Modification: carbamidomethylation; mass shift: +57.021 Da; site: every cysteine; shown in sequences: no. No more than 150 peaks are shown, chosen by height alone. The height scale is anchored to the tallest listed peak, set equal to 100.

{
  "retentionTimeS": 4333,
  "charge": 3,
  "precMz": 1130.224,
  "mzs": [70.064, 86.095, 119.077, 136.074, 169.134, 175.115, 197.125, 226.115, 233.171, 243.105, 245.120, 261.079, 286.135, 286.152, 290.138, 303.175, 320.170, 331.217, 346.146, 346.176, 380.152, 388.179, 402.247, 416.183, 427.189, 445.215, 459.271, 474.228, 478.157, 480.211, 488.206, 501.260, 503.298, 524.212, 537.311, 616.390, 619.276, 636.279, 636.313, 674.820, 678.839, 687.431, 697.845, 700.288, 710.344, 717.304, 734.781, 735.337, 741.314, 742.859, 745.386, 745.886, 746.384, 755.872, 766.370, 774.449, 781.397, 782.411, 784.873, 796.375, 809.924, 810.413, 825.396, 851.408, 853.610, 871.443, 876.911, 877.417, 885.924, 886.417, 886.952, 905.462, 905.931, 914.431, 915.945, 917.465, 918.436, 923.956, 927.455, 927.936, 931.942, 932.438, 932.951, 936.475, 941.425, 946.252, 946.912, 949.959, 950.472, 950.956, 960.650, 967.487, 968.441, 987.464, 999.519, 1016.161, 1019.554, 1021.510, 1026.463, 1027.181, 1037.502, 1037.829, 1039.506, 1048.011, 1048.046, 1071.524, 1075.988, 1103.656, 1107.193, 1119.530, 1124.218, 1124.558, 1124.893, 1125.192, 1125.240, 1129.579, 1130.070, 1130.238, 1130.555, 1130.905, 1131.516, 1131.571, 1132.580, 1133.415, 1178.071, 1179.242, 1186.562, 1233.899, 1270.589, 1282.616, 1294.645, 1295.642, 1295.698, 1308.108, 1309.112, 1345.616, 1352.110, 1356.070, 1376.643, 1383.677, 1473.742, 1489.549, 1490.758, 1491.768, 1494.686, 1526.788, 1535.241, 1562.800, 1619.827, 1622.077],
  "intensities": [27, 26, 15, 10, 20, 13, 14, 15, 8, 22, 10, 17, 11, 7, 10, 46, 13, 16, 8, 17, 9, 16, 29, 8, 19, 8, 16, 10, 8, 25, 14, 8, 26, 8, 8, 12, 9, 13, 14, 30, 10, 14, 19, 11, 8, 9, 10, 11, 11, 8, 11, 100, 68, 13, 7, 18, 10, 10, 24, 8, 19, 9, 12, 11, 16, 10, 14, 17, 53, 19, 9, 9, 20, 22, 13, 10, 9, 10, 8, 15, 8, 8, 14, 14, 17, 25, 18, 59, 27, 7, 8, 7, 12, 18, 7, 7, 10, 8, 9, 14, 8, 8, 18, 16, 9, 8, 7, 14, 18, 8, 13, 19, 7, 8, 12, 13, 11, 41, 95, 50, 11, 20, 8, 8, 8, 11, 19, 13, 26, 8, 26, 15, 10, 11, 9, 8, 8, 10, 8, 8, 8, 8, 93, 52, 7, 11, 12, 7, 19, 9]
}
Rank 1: YRPSSSFNSPFLTTNAGAPVYNNESALTVGAR
Estimated confidence: 0.90
Chemical formula: C149H226N42O49
Calculated mass: 3387.6484 Da
Matched intensity: 43%
Cleavages seen: 16 of 31
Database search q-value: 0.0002
Protein match: Catalase (A0A6G8IRL7)
Location: 6-37
Observed mass: 3387.650 Da
Order not fixed by the main ion series: Y1-R2, P3-F7, N8-S9, P10-F11, T14-A16, P19-V20, Y21-N22, N23-E24, S25-A26, G30-R32
Assigned peaks: imm(P) 70.06; imm(L/I) 86.10; imm(Y) 136.07; y3-NH3 286.15; y3 303.18; b2 320.17; y4 402.25; y5 503.30; y6 616.39; b13^2 742.86; y14^2 745.89; y14^2+i 746.38; y8 774.45; y15^2 781.40; b14-NH3^2 784.87; y16^2 809.92; b7 825.40; b16-H2O^2 876.91; b16-NH3^2 877.42; b16^2 885.92; b16^2+i 886.42; b17-NH3^2 905.93; b17^2 914.43; b18-NH3^2 941.43; b18^2 949.96; y10-H2O 999.52; b9 1026.46; b20-NH3^2 1039.51; b20^2 1048.01; p-H2O^3 1124.22; p-H2O^3+i 1124.56; p-H2O^3+2i 1124.89; b22-NH3^2 1178.07; b22^2 1186.56; b11 1270.59; y25^2 1282.62; y12 1294.65; y12+i 1295.64; b24^2 1308.11; b12 1383.68; y14-NH3 1473.74; y14 1490.76; y14+i 1491.77; y30^2 1535.24

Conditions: This sample is of Morus alba origin. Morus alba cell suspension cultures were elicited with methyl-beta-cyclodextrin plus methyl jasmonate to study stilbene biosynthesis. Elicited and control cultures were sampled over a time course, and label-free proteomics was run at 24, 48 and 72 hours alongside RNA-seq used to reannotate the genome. Recorded for this sample: material: suspension culture cells; extract: total protein, phenol extraction, tryptic digest; time: 72 h. The proteins underwent trypsin digestion. The instrument was 6550 iFunnel Q-TOF LC/MS, and the fragmentation method was CID.